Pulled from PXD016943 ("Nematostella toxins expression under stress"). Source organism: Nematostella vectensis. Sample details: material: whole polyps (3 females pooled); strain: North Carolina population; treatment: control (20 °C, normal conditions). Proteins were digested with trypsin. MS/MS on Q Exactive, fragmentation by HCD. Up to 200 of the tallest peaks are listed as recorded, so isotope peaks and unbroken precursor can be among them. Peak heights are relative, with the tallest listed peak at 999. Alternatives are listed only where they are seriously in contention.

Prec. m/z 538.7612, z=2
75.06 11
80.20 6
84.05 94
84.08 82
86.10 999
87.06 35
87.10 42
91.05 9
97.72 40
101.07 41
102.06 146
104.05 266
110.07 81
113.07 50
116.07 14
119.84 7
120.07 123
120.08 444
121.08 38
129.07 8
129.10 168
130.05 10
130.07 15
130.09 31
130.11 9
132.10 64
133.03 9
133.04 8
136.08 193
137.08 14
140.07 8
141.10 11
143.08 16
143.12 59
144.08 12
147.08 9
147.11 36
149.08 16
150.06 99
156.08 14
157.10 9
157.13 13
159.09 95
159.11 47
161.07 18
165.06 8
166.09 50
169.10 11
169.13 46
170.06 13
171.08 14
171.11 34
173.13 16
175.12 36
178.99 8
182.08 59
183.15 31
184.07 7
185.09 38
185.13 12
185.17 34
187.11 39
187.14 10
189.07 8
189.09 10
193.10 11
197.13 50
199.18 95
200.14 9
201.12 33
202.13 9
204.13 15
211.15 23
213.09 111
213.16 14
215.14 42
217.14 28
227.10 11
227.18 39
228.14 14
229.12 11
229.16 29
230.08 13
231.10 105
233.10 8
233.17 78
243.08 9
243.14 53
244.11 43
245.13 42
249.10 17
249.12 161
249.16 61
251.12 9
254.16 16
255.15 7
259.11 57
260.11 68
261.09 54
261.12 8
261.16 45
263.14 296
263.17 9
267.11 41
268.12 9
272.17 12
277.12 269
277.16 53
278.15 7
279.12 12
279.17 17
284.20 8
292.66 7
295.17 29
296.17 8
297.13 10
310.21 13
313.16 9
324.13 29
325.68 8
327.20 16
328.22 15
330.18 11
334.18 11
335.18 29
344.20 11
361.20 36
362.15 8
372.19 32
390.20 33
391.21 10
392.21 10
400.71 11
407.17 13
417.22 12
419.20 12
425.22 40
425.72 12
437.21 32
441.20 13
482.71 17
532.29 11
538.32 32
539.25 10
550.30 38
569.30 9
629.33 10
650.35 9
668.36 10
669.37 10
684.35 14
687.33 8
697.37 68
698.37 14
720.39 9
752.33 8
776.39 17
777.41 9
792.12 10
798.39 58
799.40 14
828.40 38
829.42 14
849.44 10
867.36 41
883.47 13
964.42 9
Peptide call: EHGLIFMET (more likely than not, 75%)
Observed mass: 1075.508 Da
Labelled peaks:
ion	m/z
imm E-H2O	84.05
imm L/I	86.10
imm L/I M+1	87.10
a1	102.06
imm M	104.05
imm H	110.07
y1	120.07
imm F	120.08
imm F M+1	121.08
y2-H2O	231.10
b2-H2O	249.10
b2	267.11
b2 M+1	268.12
internal GLI	284.20
b3	324.13
b4-H2O	419.20
b4	437.21
b5-H2O	532.29
b5	550.30
a6	669.37
b6	697.37
b6 M+1	698.37
b7	828.40